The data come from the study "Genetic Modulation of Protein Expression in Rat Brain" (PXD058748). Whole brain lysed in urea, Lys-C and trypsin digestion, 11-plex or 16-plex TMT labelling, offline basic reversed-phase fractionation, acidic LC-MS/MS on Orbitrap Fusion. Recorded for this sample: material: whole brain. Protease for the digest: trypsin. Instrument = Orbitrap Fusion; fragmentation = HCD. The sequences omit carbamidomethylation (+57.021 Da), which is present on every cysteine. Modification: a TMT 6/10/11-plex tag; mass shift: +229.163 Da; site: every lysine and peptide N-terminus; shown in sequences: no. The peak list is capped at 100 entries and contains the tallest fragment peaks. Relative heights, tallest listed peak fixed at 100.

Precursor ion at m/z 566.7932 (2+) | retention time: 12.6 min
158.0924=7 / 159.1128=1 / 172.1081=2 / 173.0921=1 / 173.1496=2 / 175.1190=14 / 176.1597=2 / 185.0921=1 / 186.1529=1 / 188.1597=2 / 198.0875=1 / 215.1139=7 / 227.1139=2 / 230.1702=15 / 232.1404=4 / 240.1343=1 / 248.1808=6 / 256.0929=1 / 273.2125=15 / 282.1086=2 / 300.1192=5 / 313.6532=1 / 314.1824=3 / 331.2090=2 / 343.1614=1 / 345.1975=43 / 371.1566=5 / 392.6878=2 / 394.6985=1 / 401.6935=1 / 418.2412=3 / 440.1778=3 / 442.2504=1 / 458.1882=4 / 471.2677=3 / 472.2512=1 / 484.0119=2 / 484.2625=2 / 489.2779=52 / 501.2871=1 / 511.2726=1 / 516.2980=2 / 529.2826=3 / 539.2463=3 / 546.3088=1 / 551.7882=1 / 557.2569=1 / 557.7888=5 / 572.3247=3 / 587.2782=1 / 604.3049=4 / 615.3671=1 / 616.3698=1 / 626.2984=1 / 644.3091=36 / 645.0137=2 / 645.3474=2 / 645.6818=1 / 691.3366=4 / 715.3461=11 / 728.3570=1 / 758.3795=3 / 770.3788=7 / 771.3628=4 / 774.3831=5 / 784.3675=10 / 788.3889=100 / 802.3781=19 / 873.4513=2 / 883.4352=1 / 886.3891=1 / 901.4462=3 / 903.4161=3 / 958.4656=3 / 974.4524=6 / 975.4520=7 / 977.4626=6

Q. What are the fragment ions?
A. [(175.1190, "y1"), (232.1404, "y2"), (331.2090, "y3"), (418.2412, "y4"), (489.2779, "y5"), (604.3049, "y6"), (691.3366, "y7"), (788.3889, "y8"), (394.6985, "y8^2"), (345.1975, "b1"), (442.2504, "b2"), (529.2826, "b3"), (644.3091, "b4"), (715.3461, "b5"), (802.3781, "b6"), (901.4462, "b7"), (958.4656, "b8"), (158.0924, "y1-17"), (215.1139, "y2-17"), (314.1824, "y3-17"), (471.2677, "y5-18"), (472.2512, "y5-17"), (587.2782, "y6-17"), (770.3788, "y8-18"), (771.3628, "y8-17"), (511.2726, "b3-18"), (626.2984, "b4-18"), (784.3675, "b6-18"), (883.4352, "b7-18"), (501.2871, "a3"), (774.3831, "a6"), (873.4513, "a7"), (557.7888, "prec-18^2"), (185.0921, "internal PS"), (282.1086, "internal PSD-18"), (300.1192, "internal PSD"), (371.1566, "internal PSDA"), (458.1882, "internal PSDAS"), (557.2569, "internal PSDASV"), (230.1702, "intact tag")]

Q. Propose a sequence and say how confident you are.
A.
1. DPSDASVGR [high, 99%]

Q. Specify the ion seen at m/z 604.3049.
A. The signal at m/z 604.3049 is annotated y6: the last 6 residues (DASVGR), charge 1+.

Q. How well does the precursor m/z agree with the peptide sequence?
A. The calculated value is m/z 566.7934, and the resulting error is -0.4 ppm.

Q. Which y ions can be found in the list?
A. y1, y2, y3, y4, y5, y6, y7 and y8.